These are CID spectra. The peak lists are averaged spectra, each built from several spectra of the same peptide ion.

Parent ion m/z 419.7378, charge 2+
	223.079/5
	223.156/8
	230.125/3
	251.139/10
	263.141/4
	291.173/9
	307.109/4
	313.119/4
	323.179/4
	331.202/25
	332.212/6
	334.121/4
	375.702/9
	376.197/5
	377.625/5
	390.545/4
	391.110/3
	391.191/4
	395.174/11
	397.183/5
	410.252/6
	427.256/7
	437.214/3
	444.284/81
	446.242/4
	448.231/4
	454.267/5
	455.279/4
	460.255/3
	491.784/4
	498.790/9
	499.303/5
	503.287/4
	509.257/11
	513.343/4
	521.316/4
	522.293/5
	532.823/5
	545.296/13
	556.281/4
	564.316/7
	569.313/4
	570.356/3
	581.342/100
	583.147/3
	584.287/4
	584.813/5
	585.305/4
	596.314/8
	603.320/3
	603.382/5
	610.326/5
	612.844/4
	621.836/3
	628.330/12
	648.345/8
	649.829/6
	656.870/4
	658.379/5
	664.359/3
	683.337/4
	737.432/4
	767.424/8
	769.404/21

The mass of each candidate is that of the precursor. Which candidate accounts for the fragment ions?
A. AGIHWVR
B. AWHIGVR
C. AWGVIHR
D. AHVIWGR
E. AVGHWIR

Answer: B
Series b and y, matched ions: 3 for A, 6 for B, 4 for C, 2 for D and 2 for E.

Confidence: 98%
Labelled peaks: a_2 (230.125), y_5(2+) (291.173), y_3 (331.202), y_6-NH3(2+) (375.702), y_6-NH3(2+) isotope (376.197), b_3 (395.174), y_4-NH3 (427.256), y_4 (444.284), y_5-NH3 (564.316), y_5 (581.342), y_6 (767.424)